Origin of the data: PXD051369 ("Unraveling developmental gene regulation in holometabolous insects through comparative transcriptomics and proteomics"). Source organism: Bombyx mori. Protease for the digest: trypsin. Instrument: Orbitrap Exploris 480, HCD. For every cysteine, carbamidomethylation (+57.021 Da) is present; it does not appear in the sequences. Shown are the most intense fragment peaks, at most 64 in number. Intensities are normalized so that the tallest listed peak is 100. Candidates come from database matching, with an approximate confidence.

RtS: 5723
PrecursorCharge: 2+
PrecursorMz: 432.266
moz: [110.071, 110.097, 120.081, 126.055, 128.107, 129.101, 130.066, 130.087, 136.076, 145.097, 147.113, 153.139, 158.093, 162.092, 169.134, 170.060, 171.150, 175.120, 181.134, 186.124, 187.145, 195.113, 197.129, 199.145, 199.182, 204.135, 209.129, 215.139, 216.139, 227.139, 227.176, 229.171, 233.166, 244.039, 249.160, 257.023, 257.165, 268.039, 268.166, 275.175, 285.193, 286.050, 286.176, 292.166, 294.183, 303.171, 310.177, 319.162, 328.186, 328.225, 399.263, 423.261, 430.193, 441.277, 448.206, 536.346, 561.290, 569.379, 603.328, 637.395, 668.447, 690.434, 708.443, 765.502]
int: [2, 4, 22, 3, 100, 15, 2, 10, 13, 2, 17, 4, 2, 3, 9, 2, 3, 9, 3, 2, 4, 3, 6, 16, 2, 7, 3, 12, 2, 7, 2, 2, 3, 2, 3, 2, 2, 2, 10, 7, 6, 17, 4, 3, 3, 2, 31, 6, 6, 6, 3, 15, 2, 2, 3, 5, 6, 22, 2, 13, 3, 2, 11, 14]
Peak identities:
* 147.113 = y1
* 310.177 = y2
* 423.261 = y3
* 536.346 = y4
* 637.395 = y5
* 227.139 = b2
* 328.186 = b3
* 441.277 = b4
* 129.101 = y1-H2O
* 130.087 = y1-NH3
* 292.166 = y2-H2O
* 209.129 = b2-H2O
* 128.107 = a1
* 199.145 = a2
* 187.145 = TL-CO internal
* 197.129 = TL-H2O internal
* 199.182 = LL-CO internal
* 215.139 = TL internal
* 227.176 = LL internal
* 268.166 = ATL-H2O internal
* 286.176 = ATL internal
* 328.225 = TLL internal
* 399.263 = ATLL internal
* 136.076 = Y immonium
What it could be:
* (ac)-LATLLYK (strong)
Mods: acetylation on the N-terminus
Formula: C42H70N8O11
Explained intensity: 60%
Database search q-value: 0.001
Protein's organism: Bombyx mori
Observed mass: 862.517 Da
Order not fixed by the main ion series: L1-A2